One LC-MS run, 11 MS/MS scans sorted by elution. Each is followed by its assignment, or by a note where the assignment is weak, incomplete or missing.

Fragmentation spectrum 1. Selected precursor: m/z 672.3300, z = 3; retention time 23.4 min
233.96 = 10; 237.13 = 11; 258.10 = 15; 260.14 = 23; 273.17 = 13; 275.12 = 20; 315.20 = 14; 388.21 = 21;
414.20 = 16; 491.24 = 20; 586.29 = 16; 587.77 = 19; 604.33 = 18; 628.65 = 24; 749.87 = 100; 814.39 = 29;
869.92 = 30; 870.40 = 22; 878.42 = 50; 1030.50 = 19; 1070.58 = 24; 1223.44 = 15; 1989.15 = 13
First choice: MKQEPVKPEEGRDMANR 90%
Peak labels:
- 258.10: int. QE
- 260.14: b2
- 491.24: y4
- 587.77: y10^2
- 628.65: y16^3
- 749.87: y13^2
- 814.39: y14^2
- 878.42: y15^2

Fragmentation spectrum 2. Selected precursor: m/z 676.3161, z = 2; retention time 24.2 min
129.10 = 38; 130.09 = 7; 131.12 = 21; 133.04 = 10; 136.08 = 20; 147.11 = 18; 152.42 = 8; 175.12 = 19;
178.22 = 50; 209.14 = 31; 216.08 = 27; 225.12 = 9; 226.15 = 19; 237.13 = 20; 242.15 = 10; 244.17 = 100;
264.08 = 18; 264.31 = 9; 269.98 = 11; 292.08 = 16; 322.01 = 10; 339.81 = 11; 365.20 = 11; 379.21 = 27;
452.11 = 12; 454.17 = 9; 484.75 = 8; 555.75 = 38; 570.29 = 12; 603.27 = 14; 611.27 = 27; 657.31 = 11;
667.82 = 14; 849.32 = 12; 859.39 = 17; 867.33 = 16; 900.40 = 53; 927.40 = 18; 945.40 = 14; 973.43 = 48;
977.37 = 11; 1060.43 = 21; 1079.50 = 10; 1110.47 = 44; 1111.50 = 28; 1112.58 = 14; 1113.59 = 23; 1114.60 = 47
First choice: IQHNSDYSYPK 99%
Peak labels:
- 129.10: y1-H2O
- 130.09: y1-NH3
- 136.08: imm Y
- 147.11: y1
- 225.12: b2-NH3
- 226.15: y2-H2O
- 242.15: b2
- 244.17: y2
- 379.21: b3
- 454.17: int. HNSD
- 555.75: y9^2
- 603.27: b10^2
- 611.27: y10-NH3^2
- 859.39: y7
- 927.40: b8-H2O
- 945.40: b8
- 973.43: y8
- 1110.47: y9

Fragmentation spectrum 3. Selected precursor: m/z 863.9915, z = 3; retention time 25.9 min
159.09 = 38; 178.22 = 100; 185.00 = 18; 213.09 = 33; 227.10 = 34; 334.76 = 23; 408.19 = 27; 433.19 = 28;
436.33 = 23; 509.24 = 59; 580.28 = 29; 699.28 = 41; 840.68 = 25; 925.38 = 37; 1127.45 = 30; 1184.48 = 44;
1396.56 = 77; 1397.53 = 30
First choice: WKC(cam)DGEEEC(cam)PDGSDESEATC(cam)TK 90%
Peak labels:
- 159.09: imm W
- 213.09: int. PD
- 408.19: y3
- 509.24: y4
- 580.28: y5
- 1127.45: y10
- 1184.48: y11
- 1396.56: y13

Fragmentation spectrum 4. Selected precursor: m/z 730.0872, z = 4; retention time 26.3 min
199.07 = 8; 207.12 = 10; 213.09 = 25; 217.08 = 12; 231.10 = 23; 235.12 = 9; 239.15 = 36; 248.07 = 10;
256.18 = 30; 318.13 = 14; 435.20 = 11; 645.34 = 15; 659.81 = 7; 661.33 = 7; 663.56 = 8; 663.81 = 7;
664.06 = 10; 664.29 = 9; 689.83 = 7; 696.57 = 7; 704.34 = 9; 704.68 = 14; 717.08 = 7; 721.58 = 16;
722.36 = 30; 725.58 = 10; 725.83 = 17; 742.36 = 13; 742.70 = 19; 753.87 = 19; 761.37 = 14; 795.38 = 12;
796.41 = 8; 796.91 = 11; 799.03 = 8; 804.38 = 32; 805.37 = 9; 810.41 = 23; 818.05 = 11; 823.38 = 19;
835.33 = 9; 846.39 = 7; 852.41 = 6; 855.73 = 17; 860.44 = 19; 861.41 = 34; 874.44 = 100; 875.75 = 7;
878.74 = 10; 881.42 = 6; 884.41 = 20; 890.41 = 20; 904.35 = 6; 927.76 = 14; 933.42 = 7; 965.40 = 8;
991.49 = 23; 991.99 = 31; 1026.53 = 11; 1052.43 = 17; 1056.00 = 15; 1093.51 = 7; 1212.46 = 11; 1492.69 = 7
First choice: VRPPQEEQEREQLQPHENGEGNSET 99%
Peak labels:
- 199.07: int. SE-H2O
- 207.12: int. PH-CO
- 217.08: int. SE
- 231.10: y2-H2O
- 235.12: int. PH
- 239.15: b2-NH3
- 256.18: b2
- 318.13: y3-H2O
- 661.33: b16^3
- 689.83: b11^2
- 704.34: b17^3
- 704.68: b17^3 13C
- 725.58: precursor-H2O^4
- 725.83: precursor-NH3^4
- 742.36: b18^3
- 742.70: b18^3 13C
- 753.87: b12^2
- 761.37: b19^3
- 804.38: b20^3
- 810.41: b13^2
- 823.38: b21^3
- 861.41: b22^3
- 874.44: b14^2
- 890.41: b23^3
- 933.42: b24^3
- 991.49: b16^2
- 991.99: b16^2 13C
- 1056.00: b17^2
- 1093.51: b9

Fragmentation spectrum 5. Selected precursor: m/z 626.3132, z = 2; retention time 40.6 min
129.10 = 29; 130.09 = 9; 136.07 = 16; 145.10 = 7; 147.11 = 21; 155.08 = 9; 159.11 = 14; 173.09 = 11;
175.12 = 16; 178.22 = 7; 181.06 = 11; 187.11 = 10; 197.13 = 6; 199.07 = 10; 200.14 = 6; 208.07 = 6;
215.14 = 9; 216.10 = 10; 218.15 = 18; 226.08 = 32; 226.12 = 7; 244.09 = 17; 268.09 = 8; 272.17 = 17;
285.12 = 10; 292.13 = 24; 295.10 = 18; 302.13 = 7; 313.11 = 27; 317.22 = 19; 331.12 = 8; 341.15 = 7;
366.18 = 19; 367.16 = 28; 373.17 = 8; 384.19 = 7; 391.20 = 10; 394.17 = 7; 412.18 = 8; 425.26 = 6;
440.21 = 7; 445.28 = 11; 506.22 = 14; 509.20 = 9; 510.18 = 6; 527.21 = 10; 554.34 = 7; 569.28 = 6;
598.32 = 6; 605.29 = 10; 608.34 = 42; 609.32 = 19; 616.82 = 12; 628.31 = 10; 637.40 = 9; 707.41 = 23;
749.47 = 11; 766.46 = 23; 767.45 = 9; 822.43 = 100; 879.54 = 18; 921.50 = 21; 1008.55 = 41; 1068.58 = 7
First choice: ENSVDVYQVAK 99%
Peak labels:
- 129.10: y1-H2O
- 130.09: y1-NH3
- 136.07: imm Y
- 147.11: y1
- 159.11: int. SV-CO
- 187.11: int. SV
- 200.14: y2-H2O
- 216.10: a2
- 218.15: y2
- 226.08: b2-H2O
- 244.09: b2
- 292.13: int. YQ
- 302.13: int. SVD
- 313.11: b3-H2O
- 317.22: y3
- 331.12: b3
- 391.20: int. VYQ
- 412.18: b4-H2O
- 445.28: y4
- 506.22: int. DVYQ
- 527.21: b5-H2O
- 608.34: y5
- 707.41: y6
- 822.43: y7
- 921.50: y8

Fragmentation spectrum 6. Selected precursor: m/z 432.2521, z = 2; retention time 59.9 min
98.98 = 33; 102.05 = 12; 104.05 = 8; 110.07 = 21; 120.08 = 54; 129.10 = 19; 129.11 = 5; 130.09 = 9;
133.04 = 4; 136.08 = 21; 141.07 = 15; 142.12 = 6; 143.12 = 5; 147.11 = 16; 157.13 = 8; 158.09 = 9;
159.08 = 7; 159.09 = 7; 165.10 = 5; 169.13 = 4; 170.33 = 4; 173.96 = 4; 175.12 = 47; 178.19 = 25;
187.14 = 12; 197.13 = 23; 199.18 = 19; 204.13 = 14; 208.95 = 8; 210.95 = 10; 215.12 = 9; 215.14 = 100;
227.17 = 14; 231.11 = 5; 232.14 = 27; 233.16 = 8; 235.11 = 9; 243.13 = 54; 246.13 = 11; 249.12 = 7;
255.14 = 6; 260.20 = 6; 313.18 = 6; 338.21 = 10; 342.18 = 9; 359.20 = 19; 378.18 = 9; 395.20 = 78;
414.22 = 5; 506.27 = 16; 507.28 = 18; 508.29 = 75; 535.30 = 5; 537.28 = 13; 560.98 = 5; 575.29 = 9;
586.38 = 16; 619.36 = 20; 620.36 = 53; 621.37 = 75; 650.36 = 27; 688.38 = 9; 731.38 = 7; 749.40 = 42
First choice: ELLLYGR 99%
Peak labels:
- 102.05: a1
- 129.11: imm R
- 136.08: imm Y
- 158.09: y1-NH3
- 175.12: y1
- 199.18: int. LL-CO
- 215.12: y2-NH3
- 215.14: a2
- 227.17: int. LL
- 232.14: y2
- 243.13: b2
- 338.21: b3-H2O
- 378.18: y3-NH3
- 395.20: y3
- 508.29: y4
- 621.37: y5

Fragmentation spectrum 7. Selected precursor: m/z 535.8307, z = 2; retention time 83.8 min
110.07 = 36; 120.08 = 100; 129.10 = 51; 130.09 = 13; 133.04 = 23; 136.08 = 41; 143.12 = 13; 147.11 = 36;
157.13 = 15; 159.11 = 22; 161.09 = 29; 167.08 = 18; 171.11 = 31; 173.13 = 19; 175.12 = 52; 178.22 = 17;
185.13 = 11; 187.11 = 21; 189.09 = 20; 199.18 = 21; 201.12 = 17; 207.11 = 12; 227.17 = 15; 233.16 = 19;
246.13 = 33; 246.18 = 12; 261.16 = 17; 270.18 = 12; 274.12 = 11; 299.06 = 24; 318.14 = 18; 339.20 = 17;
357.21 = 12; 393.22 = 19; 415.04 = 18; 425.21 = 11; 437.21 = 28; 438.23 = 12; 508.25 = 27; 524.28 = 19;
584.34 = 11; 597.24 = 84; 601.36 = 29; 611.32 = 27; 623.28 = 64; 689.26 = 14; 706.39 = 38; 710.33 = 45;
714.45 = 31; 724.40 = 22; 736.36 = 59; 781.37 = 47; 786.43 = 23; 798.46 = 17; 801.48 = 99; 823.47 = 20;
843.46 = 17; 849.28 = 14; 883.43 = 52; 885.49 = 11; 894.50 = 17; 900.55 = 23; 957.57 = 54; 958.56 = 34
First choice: LGVSIQNLVK 99%
Peak labels:
- 129.10: y1-H2O
- 130.09: y1-NH3
- 143.12: a2
- 147.11: y1
- 171.11: b2
- 246.18: y2
- 270.18: b3
- 339.20: b4-H2O
- 357.21: b4
- 584.34: y5-NH3
- 601.36: y5
- 714.45: y6
- 801.48: y7
- 900.55: y8
- 957.57: y9

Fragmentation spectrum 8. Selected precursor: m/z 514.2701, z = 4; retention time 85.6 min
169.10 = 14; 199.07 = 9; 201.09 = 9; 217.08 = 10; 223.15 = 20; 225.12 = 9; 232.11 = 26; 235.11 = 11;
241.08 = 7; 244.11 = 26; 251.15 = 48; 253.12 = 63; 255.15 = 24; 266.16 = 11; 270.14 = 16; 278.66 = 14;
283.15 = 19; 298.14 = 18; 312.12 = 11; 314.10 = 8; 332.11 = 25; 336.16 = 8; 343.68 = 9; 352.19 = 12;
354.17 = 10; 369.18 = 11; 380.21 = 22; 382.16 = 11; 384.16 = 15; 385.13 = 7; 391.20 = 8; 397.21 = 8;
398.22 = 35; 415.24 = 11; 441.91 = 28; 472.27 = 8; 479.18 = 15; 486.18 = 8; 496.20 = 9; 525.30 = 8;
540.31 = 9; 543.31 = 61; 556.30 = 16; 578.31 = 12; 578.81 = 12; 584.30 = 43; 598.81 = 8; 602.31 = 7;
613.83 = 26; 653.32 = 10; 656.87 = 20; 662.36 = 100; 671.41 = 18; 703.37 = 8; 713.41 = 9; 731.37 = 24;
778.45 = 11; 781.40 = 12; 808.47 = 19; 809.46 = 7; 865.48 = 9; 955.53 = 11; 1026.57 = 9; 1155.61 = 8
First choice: HLFWFPAEAFHKPGLEK 99%
Peak labels:
- 169.10: int. PA
- 201.09: int. AE
- 223.15: a2
- 251.15: b2
- 266.16: int. HK
- 298.14: int. PAE
- 369.18: int. PAEA
- 380.21: b3-H2O
- 397.21: int. PGLE
- 398.22: b3
- 441.91: y12^3
- 525.30: y5-H2O
- 543.31: y5
- 556.30: a4
- 578.31: y10^2
- 578.81: y10^2 13C
- 584.30: b4
- 613.83: y11^2
- 662.36: y12^2
- 671.41: y6
- 703.37: a5
- 731.37: b5
- 808.47: y7
- 955.53: y8
- 1026.57: y9
- 1155.61: y10

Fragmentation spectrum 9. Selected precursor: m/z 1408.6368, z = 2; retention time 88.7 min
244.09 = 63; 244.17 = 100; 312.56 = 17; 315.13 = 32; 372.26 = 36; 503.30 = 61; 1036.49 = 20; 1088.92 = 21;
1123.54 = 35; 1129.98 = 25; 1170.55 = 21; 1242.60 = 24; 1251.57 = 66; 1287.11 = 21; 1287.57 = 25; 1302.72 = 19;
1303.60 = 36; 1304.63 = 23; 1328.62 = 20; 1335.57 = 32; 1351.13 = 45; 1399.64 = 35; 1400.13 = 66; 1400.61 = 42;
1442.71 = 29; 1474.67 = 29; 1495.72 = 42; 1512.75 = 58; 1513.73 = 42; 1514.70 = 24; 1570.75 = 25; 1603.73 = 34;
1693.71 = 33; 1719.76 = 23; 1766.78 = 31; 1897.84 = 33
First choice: DAGAPTYMYEFQYRPSFSSDMKPK 90%
Peak labels:
- 244.09: b3
- 244.17: y2
- 315.13: b4
- 372.26: y3
- 503.30: y4
- 1123.54: y10
- 1242.60: y20-H2O^2
- 1251.57: y20^2
- 1287.11: y21^2
- 1335.57: b23^2
- 1351.13: y23^2
- 1399.64: precursor-H2O^2
- 1400.13: precursor-NH3^2
- 1442.71: y12
- 1570.75: y13
- 1693.71: b14

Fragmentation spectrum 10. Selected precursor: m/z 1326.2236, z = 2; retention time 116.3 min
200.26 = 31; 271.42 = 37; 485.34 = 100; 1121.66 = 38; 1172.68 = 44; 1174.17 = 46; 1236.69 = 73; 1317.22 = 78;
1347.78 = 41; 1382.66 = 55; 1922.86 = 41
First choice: RPNVVLLLTDDQDEVLGGMTPLKK 60%
Peak labels:
- 485.34: y4
- 1121.66: b10
- 1172.68: y11
- 1236.69: b11
- 1317.22: precursor-H2O^2

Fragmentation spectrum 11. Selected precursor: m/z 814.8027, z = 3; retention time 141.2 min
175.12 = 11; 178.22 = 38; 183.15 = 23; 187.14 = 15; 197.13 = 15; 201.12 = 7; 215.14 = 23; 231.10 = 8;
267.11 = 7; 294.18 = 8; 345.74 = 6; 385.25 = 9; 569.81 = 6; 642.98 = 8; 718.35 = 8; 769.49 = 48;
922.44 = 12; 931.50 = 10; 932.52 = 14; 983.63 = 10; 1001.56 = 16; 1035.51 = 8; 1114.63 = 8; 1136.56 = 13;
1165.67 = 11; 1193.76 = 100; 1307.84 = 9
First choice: ITENGLEIEHIPITLPIIASLR 90%
Peak labels:
- 175.12: y1
- 187.14: a2
- 197.13: b2-H2O
- 201.12: int. SL
- 215.14: b2
- 231.10: int. TE
- 267.11: int. EH
- 385.25: y7^2
- 769.49: y7
- 983.63: y9
- 1114.63: y20^2
- 1136.56: b10
- 1193.76: y11

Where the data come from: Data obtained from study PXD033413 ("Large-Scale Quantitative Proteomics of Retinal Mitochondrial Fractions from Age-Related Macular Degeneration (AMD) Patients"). Origin (species): Homo sapiens. The sample: material: retinal pigment epithelium, organelle-enriched fraction; clinical group: early AMD (Minnesota Grading System stage 2). The sample was digested using trypsin. The experiment used Orbitrap Fusion Lumos as its mass spectrometer.